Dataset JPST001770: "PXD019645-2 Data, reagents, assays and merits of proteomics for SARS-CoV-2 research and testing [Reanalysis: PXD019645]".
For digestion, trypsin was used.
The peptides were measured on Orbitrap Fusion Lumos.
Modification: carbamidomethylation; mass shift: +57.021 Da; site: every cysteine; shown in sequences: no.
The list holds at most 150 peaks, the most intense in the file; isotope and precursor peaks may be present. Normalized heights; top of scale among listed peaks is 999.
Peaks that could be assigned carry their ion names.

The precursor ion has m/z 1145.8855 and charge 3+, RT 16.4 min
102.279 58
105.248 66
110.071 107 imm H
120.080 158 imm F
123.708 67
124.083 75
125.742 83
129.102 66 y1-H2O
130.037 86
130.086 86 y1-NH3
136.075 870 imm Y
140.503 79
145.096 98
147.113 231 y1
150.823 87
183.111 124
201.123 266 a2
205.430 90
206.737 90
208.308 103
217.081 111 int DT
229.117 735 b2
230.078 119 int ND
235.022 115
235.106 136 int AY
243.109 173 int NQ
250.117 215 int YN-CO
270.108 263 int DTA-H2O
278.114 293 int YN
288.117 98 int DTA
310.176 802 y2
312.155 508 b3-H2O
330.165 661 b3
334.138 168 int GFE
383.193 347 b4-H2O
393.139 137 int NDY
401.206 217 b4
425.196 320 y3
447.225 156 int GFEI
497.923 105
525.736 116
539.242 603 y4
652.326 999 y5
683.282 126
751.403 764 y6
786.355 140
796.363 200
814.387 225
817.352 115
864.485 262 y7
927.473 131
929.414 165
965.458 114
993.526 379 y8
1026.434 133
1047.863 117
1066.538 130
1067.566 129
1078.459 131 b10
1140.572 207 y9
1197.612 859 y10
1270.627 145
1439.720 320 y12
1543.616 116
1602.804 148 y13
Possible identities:
- LDTAYDDLGNSGHFTIIYNQGFEIVLNDYK | 0.99
Chemical formula: C156H227N37O51
Theoretical neutral mass: 3434.6307 Da
Bonds covered: 16 of 29
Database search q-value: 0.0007